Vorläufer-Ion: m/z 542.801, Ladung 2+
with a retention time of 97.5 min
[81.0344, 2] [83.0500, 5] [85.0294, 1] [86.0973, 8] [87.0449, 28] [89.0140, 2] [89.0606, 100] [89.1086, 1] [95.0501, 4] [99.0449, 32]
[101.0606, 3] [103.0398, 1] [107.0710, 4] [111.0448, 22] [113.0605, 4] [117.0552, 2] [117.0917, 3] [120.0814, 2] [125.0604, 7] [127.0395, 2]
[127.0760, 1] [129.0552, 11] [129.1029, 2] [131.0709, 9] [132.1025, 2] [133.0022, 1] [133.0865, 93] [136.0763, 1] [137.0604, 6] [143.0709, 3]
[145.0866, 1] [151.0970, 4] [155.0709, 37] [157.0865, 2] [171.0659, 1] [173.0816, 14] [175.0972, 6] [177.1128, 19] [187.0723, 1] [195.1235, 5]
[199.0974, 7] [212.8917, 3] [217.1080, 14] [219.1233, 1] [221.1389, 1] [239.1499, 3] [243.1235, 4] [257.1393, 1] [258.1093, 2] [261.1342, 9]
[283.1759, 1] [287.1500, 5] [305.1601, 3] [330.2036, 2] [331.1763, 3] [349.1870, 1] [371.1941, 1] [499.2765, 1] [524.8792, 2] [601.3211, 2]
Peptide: GEALLPSSPTL (probable, 90%)
Modifications: none
Elemental formula: C48H81N11O17
Intensity explained: 3%
Cleavages seen: 6 of 10
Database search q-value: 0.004
Protein match: Transcription factor IIIB 90 kDa subunit (BRF1, Q92994)
Protein positions: 607-617
Observed mass: 1083.587 Da
Residues whose order the peaks leave open: G1-E2, P6-S8, P9-T10
Peak identities: 132.1025 y1 +L | 330.2036 y3 +PT | 601.3211 y6 +PSS | 187.0723 b2 +GE | 258.1093 b3 +A | 371.1941 b4 +L | 86.0973 L/I immonium

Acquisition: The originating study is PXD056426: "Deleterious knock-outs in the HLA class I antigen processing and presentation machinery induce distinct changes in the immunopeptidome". Sample species: Homo sapiens. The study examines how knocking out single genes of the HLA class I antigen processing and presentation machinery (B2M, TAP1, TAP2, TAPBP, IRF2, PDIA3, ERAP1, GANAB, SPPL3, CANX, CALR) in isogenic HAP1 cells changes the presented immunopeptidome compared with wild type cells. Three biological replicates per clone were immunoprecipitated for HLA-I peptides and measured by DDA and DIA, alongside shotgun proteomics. Conditions of this sample: strain: HAP1; material: cultured cells; extract: HLA class I immunopeptides (W6/32 immunoprecipitation). The workflow contained no protease digestion step. Note that the data were acquired on Q Exactive HF with HCD fragmentation.